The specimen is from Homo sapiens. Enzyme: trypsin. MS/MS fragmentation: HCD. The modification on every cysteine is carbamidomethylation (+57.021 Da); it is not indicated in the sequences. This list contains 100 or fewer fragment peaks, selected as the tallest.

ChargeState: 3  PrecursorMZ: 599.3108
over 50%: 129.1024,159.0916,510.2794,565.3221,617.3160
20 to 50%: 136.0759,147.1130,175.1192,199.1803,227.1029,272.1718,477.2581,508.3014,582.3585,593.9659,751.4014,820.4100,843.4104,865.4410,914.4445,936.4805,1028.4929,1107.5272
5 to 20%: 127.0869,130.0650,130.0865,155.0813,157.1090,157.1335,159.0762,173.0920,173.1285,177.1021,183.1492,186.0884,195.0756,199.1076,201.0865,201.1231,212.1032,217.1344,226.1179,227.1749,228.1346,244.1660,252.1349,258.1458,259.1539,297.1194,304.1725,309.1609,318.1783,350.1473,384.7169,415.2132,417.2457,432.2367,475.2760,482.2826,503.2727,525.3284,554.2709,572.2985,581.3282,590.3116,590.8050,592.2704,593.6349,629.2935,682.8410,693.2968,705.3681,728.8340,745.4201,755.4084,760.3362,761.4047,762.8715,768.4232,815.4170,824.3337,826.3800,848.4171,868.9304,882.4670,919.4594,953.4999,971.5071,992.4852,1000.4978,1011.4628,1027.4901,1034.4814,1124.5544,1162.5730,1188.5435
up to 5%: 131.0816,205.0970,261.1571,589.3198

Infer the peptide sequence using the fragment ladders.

Taking the precursor at m/z 599.3108 with its charge of 3+, we get a neutral mass of 1794.911 Da.

Start at 19.018 (water plus a proton) and follow the y series from the C-terminus:
y1 175.1192: +156.1014 = R
y2 272.1718: +97.0526 = P
y4 525.3284: +253.1566 = a gap that fits P + R (order open)
y5 582.3585: +57.0301 = G
y6 768.4232: +186.0647 = W
y7 882.4670: +114.0438 = N
y8 953.4999: +71.0329 = A
Going from the last y ion to the whole peptide (MH+): 842.42 = a gap, left open

b series, read from the N-terminus, beginning at a proton (1.007):
b2 304.1725: +303.1652 = a gap that fits F + R (order open)
b3 432.2367: +128.0642 = Q
b4 503.2727: +71.0360 = A
b5 617.3160: +114.0433 = N
b7 843.4104: +226.0944 = a gap that fits E + P (order open)
b8 914.4445: +71.0341 = A
b9 1028.4929: +114.0484 = N

Sequence with mass gaps: <303.1652>QAN<226.0944>ANWG<253.1566>PR.

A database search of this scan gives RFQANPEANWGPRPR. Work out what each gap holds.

303.1652 = RF (calculated 303.170)
226.0944 = PE (calculated 226.095)
253.1566 = PR (calculated 253.154)
The peptide's calculated mass is 1794.903 Da.

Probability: 99%
Peaks accounted for: 175.1192 is y1, 272.1718 is y2, 525.3284 is y4, 582.3585 is y5, 768.4232 is y6, 384.7169 is y6++, 882.4670 is y7, 953.4999 is y8, 477.2581 is y8++, 590.3116 is y10++, 682.8410 is y12++, 820.4100 is y14++, 304.1725 is b2, 432.2367 is b3, 503.2727 is b4, 252.1349 is b4++, 617.3160 is b5, 309.1609 is b5++, 843.4104 is b7, 914.4445 is b8, 1028.4929 is b9, 762.8715 is b13++, 157.1090 is y1-H2O, 508.3014 is y4-NH3, 565.3221 is y5-NH3, 751.4014 is y6-NH3, 865.4410 is y7-NH3, 936.4805 is y8-NH3, 1162.5730 is y10-NH3, 415.2132 is b3-NH3, 826.3800 is b7-NH3, 1011.4628 is b9-NH3, 475.2760 is a4, 589.3198 is a5, 815.4170 is a7, 1000.4978 is a9, 593.6349 is parent-NH3+++, 127.0869 is internal GP-CO, 155.0813 is internal GP, 173.0920 is internal EA-CO, 186.0884 is internal AN, 199.1076 is internal PE-CO, 201.0865 is internal EA, 212.1032 is internal NP, 227.1029 is internal PE, 159.0916 is immonium W, 593.9659 is parent-NH3+++ M+1